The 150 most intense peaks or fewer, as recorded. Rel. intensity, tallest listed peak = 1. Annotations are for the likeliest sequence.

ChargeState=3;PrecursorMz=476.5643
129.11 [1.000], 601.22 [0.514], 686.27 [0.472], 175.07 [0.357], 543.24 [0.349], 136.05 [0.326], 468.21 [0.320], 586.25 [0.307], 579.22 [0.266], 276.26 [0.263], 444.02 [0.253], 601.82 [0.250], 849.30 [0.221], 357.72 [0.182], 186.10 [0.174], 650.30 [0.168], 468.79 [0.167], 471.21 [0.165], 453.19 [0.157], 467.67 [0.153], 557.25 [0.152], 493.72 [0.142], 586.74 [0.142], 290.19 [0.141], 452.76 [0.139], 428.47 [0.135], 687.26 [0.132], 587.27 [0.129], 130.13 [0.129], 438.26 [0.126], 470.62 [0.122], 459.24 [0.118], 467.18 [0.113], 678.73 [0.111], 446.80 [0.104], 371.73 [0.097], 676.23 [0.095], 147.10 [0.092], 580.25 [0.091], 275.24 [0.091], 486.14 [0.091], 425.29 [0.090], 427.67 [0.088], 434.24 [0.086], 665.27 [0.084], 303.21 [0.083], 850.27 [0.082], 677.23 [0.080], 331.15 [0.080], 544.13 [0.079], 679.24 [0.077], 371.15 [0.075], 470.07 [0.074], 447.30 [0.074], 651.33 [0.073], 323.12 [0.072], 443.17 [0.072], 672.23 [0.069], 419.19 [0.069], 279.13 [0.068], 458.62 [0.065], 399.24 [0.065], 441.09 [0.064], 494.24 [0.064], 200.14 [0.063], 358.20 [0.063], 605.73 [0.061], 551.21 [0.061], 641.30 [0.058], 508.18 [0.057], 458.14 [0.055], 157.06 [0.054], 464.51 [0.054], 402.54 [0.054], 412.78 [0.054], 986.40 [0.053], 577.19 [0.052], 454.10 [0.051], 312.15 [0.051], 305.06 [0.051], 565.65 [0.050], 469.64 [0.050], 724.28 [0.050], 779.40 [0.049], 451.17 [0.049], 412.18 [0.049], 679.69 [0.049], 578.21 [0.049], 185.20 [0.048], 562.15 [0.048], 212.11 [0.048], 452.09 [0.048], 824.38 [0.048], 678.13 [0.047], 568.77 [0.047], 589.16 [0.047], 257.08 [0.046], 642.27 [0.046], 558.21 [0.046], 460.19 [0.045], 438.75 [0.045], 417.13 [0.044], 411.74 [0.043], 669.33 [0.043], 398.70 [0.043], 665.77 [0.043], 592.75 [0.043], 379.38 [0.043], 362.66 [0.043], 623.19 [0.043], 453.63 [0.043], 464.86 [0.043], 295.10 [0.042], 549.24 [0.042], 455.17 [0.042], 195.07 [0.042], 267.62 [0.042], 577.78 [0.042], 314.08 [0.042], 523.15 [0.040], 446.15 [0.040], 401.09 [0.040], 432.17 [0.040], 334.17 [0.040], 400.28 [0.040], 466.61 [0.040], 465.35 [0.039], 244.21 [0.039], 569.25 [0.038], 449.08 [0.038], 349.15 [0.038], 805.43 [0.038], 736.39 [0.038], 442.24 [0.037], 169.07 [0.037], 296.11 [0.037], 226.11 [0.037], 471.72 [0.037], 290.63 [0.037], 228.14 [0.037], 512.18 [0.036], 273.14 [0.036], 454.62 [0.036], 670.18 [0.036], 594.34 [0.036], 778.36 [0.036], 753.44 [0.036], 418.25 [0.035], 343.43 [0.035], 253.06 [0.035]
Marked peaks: 129.11 b2+ or b3++, 686.27 y6+, 175.07 y1+, 543.24 y5+, 136.05 Y immonium, 468.21 y4-H2O+, 586.25 y10++, 579.22 b6+, 849.30 y7+, 650.30 y11++, 493.72 y8++, 290.19 b6++, 687.26 y6+ M+1, 470.62 parent-H2O+++, 678.73 y12++, 371.73 b7++, 580.25 b6+ M+1, 486.14 y4+, 425.29 y7++, 434.24 b8-H2O++ or y11+++, 850.27 y7+ M+1, 544.13 y5+ M+1, 399.24 y3+, 986.40 y8+, 312.15 y2+, 257.08 b3+, 314.08 b4+
Match: AGKGQHYE(me)GSSHR
ID confidence: fairly high
Modifications: methylation on E8
Chemical formula: C59H90N22O20
Monoisotopic mass: 1426.6702 Da
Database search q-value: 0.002
Organism: Homo sapiens
Measured neutral mass: 1426.671 Da
Order taken from the database: none

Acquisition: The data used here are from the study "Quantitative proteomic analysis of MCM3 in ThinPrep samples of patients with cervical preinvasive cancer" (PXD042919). Sample: Homo sapiens. Protease: trypsin. Fragment masses are of low resolution, good to about 0.5 m/z.